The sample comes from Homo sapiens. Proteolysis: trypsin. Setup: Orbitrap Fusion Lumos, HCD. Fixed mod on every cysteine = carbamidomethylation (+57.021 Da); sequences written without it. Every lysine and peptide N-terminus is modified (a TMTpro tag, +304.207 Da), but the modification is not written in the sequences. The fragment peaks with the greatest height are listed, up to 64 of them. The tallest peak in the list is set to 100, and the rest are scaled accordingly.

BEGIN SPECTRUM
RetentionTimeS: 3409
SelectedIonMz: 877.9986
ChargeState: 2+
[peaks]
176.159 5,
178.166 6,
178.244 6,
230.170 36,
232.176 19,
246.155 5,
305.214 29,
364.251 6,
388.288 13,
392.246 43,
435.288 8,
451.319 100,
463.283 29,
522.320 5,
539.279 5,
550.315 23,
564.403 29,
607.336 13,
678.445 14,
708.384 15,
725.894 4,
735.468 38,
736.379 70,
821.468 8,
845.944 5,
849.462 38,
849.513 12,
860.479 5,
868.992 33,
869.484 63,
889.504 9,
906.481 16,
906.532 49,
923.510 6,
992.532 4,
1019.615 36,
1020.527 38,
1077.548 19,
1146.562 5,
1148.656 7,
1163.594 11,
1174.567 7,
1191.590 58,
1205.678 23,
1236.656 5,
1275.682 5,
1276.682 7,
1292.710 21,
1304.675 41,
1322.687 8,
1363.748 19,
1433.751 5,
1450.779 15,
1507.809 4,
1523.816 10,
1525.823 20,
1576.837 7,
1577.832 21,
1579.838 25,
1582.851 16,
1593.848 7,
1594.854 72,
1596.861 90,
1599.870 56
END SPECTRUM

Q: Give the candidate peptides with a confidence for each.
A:
1. SASGELGNGNIK	99%

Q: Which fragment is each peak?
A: intact tag = 305.21 | a1 = 364.25 | b1 = 392.25 | a2 = 435.29 | y1 = 451.32 | b2 = 463.28 | a3 = 522.32 | b3 = 550.32 | y2 = 564.40 | b4 = 607.34 | y3 = 678.45 | a5 = 708.38 | y4 = 735.47 | b5 = 736.38 | a6 = 821.47 | b6 = 849.46 | y5 = 849.51 | precursor-H2O++ = 868.99 | precursor-NH3++ = 869.48 | y6-NH3 = 889.50 | b7 = 906.48 | y6 = 906.53 | a8 = 992.53 | y7 = 1019.62 | b8 = 1020.53 | b9 = 1077.55 | y8 = 1148.66 | a10 = 1163.59 | b10-NH3 = 1174.57 | b10 = 1191.59 | y9 = 1205.68 | y10-NH3 = 1275.68 | a11 = 1276.68 | y10 = 1292.71 | b11 = 1304.68 | y11 = 1363.75

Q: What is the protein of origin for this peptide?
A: Proliferating cell nuclear antigen (PCNA, P12004), residues 170 to 181.

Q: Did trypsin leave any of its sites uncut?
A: No missed sites.

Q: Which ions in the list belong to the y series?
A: y1, y2, y3, y4, y5, y6, y7, y8, y9, y10 and y11.